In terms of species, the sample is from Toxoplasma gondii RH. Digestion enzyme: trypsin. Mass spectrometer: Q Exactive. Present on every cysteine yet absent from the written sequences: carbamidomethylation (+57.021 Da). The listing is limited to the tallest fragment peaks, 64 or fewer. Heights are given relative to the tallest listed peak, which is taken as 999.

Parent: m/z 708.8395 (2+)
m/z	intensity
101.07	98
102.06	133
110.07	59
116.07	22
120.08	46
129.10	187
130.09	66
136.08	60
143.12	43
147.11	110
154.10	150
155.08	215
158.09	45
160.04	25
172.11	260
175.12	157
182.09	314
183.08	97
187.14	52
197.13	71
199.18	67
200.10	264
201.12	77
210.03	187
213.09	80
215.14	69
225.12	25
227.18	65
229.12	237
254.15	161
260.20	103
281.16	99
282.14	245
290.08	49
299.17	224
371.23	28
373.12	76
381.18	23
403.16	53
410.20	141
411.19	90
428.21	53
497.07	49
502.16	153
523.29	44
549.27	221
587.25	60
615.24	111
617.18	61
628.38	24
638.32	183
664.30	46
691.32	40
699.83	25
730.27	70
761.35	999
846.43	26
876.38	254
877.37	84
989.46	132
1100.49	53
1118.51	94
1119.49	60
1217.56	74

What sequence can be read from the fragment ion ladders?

The neutral mass of the precursor (m/z 708.8395, 2+) is 1415.664 Da.

y series, reading in from the C-terminus, initial value water plus a proton (19.018):
y1 147.11: +128.09 = K
y2 260.20: +113.09 = L/I
y4 549.27: +289.07 = a gap consistent with C(+57.02) + E
y5 664.30: +115.03 = D
y6 761.35: +97.05 = P
y7 876.38: +115.03 = D
y8 989.46: +113.08 = L/I
y9 1118.51: +129.05 = E
y10 1217.56: +99.05 = V
The whole peptide (MH+) lies 199.11 above the last y ion, matching a gap consistent with A + Q

b ladder (N-terminus first), start = proton (1.007):
b2 200.10: +199.09 = a gap consistent with A + Q
b3 299.17: +99.07 = V
b4 428.21: +129.04 = E

Together the steps give <gap 199.09>VELDPD<gap 289.07>LK, with each open stretch written as its mass. Read L as L or I.

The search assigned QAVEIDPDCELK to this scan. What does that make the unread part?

199.09: QA, 199.096 by calculation
289.07: C(cam)E, 289.073 by calculation
Whole peptide: calculated 1415.660 Da, measured 1415.664.

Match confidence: very high
Ions assigned: {"101.07": "a1", "102.06": "E immonium", "129.10": "y1-H2O", "130.09": "y1-NH3", "147.11": "y1", "172.11": "a2", "182.09": "b2-H2O", "183.08": "b2-NH3", "200.10": "b2", "201.12": "internal VE-CO", "213.09": "internal DP", "229.12": "internal VE", "260.20": "y2", "281.16": "b3-H2O", "282.14": "b3-NH3", "290.08": "internal CE", "299.17": "b3", "371.23": "y3-H2O", "373.12": "internal PDC", "381.18": "y6 2+", "403.16": "internal CEL", "410.20": "b4-H2O", "428.21": "b4", "502.16": "internal PDCE", "523.29": "b5-H2O", "549.27": "y4", "615.24": "internal PDCEL", "638.32": "b6-H2O", "664.30": "y5", "699.83": "precursor-H2O 2+", "761.35": "y6", "876.38": "y7", "989.46": "y8", "1100.49": "y9-H2O", "1118.51": "y9", "1217.56": "y10"}